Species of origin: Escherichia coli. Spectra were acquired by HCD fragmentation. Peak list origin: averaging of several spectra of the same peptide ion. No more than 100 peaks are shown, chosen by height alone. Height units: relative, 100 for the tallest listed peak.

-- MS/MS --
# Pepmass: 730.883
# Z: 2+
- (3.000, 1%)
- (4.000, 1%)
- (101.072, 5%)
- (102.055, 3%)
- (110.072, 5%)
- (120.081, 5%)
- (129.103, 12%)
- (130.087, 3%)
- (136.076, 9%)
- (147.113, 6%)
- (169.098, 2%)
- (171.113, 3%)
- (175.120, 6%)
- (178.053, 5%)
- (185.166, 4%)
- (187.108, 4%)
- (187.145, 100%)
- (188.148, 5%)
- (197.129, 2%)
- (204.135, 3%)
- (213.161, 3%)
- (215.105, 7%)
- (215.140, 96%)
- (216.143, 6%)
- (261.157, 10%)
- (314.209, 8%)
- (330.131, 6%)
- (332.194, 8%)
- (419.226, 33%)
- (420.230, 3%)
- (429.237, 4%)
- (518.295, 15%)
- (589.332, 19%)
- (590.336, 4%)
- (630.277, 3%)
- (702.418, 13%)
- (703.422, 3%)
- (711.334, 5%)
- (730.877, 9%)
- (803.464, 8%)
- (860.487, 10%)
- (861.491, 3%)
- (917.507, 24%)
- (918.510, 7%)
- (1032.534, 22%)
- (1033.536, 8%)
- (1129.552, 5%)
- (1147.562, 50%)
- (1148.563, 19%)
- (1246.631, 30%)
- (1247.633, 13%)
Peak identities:
- 147.113: y1+
- 204.135: y2+
- 261.157: y3+
- 332.194: y4+
- 419.226: y5+
- 518.295: y6+
- 589.332: y7+
- 702.418: y8+
- 803.464: y9+
- 860.487: y10+
- 917.507: y11+
- 1032.534: y12+
- 1147.562: y13+
- 1246.631: y14+
- 215.140: b2+
- 314.209: b3+
- 429.237: b4+
- 129.103: y1-H2O+
- 130.087: y1-NH3+
- 187.108: y2-NH3+
- 197.129: b2-H2O+
- 187.145: a2+
- 730.877: p++
- 171.113: int. AV
- 185.166: int. LV-CO
- 213.161: int. LV
- 215.105: int. VD
- 330.131: int. VDD
- 188.148: a2+ isotope
- 216.143: b2+ isotope
- 420.230: y5+ isotope
- 590.336: y7+ isotope
- 703.422: y8+ isotope
- 861.491: y10+ isotope
- 918.510: y11+ isotope
- 1033.536: y12+ isotope
- 1148.563: y13+ isotope
- 1247.633: y14+ isotope
Match: TLVDDGGTLAVSAGGK
Estimated probability: 99%
Also possible: none close
PTMs: none
Bonds covered: 14 of 15